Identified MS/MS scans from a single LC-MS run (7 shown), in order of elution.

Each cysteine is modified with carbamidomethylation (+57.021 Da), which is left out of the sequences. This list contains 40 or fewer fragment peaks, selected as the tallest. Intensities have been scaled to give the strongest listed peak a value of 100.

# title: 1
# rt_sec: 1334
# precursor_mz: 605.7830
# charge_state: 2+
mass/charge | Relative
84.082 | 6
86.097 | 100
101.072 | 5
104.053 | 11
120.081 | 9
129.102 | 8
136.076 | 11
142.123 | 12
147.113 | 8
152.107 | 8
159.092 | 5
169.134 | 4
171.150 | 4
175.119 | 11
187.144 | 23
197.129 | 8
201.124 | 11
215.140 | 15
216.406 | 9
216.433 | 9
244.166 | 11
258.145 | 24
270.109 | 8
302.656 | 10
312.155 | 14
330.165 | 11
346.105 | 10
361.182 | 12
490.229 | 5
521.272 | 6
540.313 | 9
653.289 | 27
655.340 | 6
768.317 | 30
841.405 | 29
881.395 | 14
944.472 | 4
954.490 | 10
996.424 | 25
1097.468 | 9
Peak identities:
| m/z | ion |
|---|---|
| 175.119 | y1 |
| 361.182 | y3 |
| 490.229 | y4 |
| 653.289 | y5 |
| 768.317 | y6 |
| 881.395 | y7 |
| 996.424 | y8 |
| 1097.468 | y9 |
| 215.140 | b2 |
| 330.165 | b3 |
| 197.129 | b2-18 |
| 312.155 | b3-18 |
| 187.144 | a2 |
| 86.097 | Imm-L/I |
| 136.076 | Imm-Y |
Putative IDs:
  LTDIDYEGER 99%
Modified residues: none
Matched intensity: 57%
Order not fixed by the main ion series: G8-E9
Another precursor seems to contribute: SGLIGEDAGPAPK, charge 2, m/z 606.32; its peaks: y1 147.113, y2 244.166, b3 258.145, y6 540.313, y7 655.340, y9 841.405, y10 954.490

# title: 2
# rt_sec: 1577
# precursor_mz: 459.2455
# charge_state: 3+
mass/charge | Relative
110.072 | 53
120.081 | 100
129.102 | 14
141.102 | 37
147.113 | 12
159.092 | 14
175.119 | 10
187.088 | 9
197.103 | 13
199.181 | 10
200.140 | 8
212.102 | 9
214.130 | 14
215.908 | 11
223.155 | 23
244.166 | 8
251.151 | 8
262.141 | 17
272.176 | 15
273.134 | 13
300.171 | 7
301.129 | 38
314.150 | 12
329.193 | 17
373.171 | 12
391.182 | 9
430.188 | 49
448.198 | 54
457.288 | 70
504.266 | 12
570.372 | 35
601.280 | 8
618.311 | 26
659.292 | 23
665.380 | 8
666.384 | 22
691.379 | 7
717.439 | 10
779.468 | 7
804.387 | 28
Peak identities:
| m/z | ion |
|---|---|
| 147.113 | y1 |
| 244.166 | y2 |
| 457.288 | y4 |
| 570.372 | y5 |
| 717.439 | y6 |
| 301.129 | b2 |
| 448.198 | b3 |
| 659.292 | b5 |
| 129.102 | y1-18 |
| 430.188 | b3-18 |
| 212.102 | int. PN |
| 214.130 | int. GR |
| 110.072 | Imm-H |
| 120.081 | Imm-F |
Putative IDs:
  HYFPNFIGRPK 99%
Modified residues: none
Matched intensity: 57%
Order not fixed by the main ion series: H1-Y2, P4-N5, G8-R9

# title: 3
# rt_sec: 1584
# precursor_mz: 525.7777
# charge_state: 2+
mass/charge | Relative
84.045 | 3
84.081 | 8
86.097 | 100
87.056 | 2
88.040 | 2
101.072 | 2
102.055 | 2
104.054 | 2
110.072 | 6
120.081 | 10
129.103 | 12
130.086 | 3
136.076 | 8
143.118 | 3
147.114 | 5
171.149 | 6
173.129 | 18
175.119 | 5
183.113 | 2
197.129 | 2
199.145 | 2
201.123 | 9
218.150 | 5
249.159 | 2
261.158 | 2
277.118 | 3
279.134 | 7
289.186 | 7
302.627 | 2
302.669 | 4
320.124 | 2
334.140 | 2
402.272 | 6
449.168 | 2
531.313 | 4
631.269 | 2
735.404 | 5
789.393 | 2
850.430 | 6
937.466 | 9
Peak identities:
| m/z | ion |
|---|---|
| 147.114 | y1 |
| 218.150 | y2 |
| 289.186 | y3 |
| 402.272 | y4 |
| 531.313 | y5 |
| 735.404 | y7 |
| 850.430 | y8 |
| 937.466 | y9 |
| 201.123 | b2 |
| 129.103 | y1-18 |
| 130.086 | y1-17 |
| 183.113 | b2-18 |
| 631.269 | b6-18 |
| 173.129 | a2 |
| 277.118 | int. FE |
| 320.124 | int. DGF |
| 334.140 | int. GFE |
| 449.168 | int. DGFE |
| 84.045 | Imm-E-18 |
| 84.081 | Imm-K-17 |
| 86.097 | Imm-L/I |
| 88.040 | Imm-D |
| 102.055 | Imm-E |
| 120.081 | Imm-F |
Putative IDs:
  ISDGFELAAK 99%
Modified residues: none
Matched intensity: 80%
Order not fixed by the main ion series: G4-F5

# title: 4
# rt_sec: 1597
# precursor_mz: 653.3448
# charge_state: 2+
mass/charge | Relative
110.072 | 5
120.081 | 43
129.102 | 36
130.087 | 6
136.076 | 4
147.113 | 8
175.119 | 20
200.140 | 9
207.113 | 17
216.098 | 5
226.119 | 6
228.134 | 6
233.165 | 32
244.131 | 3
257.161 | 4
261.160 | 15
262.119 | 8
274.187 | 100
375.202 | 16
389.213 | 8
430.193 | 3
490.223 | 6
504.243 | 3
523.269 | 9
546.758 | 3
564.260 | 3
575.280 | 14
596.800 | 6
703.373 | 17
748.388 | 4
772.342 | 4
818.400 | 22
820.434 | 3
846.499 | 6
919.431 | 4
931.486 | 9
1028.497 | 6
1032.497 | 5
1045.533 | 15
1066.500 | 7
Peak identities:
| m/z | ion |
|---|---|
| 175.119 | y1 |
| 274.187 | y2 |
| 389.213 | y3 |
| 504.243 | y4 |
| 575.280 | y5 |
| 703.373 | y6 |
| 818.400 | y7 |
| 931.486 | y8 |
| 1045.533 | y9 |
| 523.269 | y9^2 |
| 596.800 | y10^2 |
| 261.160 | b2 |
| 375.202 | b3 |
| 1032.497 | b9 |
| 257.161 | y2-17 |
| 1028.497 | y9-17 |
| 233.165 | a2 |
| 200.140 | int. KA |
| 228.134 | int. NL |
| 244.131 | int. DK |
| 262.119 | int. FN |
| 430.193 | int. DKAD |
| 120.081 | Imm-F |
Putative IDs:
  LFNLDKADDVR 99%
Modified residues: none
Matched intensity: 75%
Order not fixed by the main ion series: none

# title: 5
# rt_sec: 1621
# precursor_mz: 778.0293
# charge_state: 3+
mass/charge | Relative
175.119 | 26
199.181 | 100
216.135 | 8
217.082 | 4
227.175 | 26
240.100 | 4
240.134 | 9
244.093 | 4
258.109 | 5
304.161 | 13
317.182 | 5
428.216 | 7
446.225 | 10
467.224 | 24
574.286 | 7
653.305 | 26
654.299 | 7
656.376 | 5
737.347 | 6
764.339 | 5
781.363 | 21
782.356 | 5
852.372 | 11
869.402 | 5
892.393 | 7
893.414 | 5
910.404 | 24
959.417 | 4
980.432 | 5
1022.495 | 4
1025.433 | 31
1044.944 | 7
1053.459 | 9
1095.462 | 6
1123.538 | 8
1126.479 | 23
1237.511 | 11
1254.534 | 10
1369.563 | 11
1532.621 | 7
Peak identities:
| m/z | ion |
|---|---|
| 175.119 | y1 |
| 304.161 | y2 |
| 467.224 | y3 |
| 653.305 | y4 |
| 781.363 | y5 |
| 910.404 | y6 |
| 1025.433 | y7 |
| 1126.479 | y8 |
| 1254.534 | y9 |
| 1369.563 | y10 |
| 1532.621 | y11 |
| 959.417 | y14^2 |
| 1053.459 | y16^2 |
| 227.175 | b2 |
| 764.339 | y5-17 |
| 892.393 | y6-18 |
| 1237.511 | y9-17 |
| 1044.944 | y16-17^2 |
| 199.181 | a2 |
| 216.135 | int. SK |
| 217.082 | int. TD |
| 240.100 | int. EQ-18 |
| 244.093 | int. DQ |
| 258.109 | int. EQ |
| 317.182 | int. TSK |
| 446.225 | int. TSKE |
Putative IDs:
  LITSKEQYDQTDEQWYER 99%
Modified residues: none
Matched intensity: 82%
Order not fixed by the main ion series: T3-S4, K5-Q7

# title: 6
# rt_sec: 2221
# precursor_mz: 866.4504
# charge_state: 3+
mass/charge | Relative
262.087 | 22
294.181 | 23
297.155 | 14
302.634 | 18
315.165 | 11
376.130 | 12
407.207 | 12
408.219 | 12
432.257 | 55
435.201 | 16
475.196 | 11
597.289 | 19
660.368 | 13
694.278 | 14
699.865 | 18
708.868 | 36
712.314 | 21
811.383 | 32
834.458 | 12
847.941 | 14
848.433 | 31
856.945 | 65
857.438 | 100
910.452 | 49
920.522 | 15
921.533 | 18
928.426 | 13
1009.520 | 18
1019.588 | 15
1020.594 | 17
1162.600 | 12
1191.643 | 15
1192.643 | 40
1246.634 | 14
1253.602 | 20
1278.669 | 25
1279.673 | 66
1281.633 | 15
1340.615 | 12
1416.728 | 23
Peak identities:
| m/z | ion |
|---|---|
| 294.181 | y2 |
| 597.289 | y5 |
| 712.314 | y6 |
| 811.383 | y7 |
| 910.452 | y8 |
| 1009.520 | y9 |
| 1162.600 | b12 |
Putative IDs:
  ATASLVVGDKGYVAGAQVVVDTSDFK 90%
Modified residues: none
Matched intensity: 18%
Order not fixed by the main ion series: A1-Y12, V13-Q17, T22-D24, F25-K26
Another precursor seems to contribute: QSVHSGDVFILDLGSR, charge 2, m/z 865.45; its peaks: b3 315.165, y4 432.257, y6 660.368, y8 920.522, y9 1019.588, y11 1191.643, y12 1278.669

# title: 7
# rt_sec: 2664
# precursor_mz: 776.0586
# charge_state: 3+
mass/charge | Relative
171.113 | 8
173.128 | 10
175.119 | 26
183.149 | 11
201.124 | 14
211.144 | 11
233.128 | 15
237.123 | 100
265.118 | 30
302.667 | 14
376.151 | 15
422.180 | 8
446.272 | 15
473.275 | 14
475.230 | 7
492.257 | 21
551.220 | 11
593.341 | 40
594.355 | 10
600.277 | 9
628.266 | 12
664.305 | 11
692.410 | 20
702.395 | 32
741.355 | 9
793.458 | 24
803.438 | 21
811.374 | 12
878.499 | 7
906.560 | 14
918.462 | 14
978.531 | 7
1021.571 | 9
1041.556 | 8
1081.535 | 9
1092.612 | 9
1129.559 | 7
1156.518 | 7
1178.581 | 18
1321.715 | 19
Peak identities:
| m/z | ion |
|---|---|
| 175.119 | y1 |
| 446.272 | y4 |
| 593.341 | y5 |
| 692.410 | y6 |
| 793.458 | y7 |
| 1021.571 | y9 |
| 1092.612 | y10 |
| 1321.715 | y12 |
| 265.118 | b2 |
| 237.123 | a2 |
| 173.128 | int. TV-28 |
| 201.124 | int. TV |
Putative IDs:
  TYFVDEHITQADLTVFSALR 90%
Modified residues: none
Matched intensity: 48%
Order not fixed by the main ion series: T1-Y2, F3-I8, T9-Q10, D12-L13, S17-L19

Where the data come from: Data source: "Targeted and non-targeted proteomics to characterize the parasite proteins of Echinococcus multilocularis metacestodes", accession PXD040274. The sample derives from Echinococcus multilocularis. The study characterises the proteome of in vitro grown Echinococcus multilocularis metacestodes, comparing vesicle tissue, vesicle fluid and conditioned culture medium, plus vesicle fluid from infected mice, and uses targeted proteomics to follow uptake of HA-tagged antigen B subunits. Proteolytic enzyme: trypsin. Note that fragmentation was by HCD.